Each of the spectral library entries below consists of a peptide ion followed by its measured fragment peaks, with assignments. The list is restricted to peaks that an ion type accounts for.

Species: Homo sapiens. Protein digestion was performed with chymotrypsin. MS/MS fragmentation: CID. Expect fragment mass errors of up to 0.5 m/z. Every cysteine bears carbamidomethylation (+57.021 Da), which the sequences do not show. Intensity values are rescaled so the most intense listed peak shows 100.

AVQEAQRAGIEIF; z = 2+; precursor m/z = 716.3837
408.18|7(y(3)) 567.31|7(y(10)^2+) 577.33|69(b(11)^2+) 627.29|10(b(6))
634.03|100(b(12)^2+) 649.43|11(y(6)) 707.26|19(p-H2O^2+) 783.37|13(b(7))
805.44|8(y(7)) 854.40|12(b(8)) 855.50|6(b(8) isotope) 911.46|9(b(9))
933.51|7(y(8)) 1024.54|40(b(10)) 1025.56|7(b(10) isotope) 1153.56|16(b(11))
1154.55|6(b(11) isotope)
Assignment confidence: 0.99

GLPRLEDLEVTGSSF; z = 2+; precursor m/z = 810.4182
498.21|52(y(5)) 499.18|15(y(5) isotope) 597.31|28(y(6)) 666.41|19(b(6))
725.62|71(y(13)^2+) 726.38|37(y(7)) 801.71|48(p-H2O^2+) 894.51|34(b(8))
954.50|14(y(9)) 1023.55|47(b(9)) 1024.55|30(b(9) isotope) 1122.59|100(b(10))
1123.61|81(b(10) isotope) 1223.63|32(b(11))
Assignment confidence: 0.99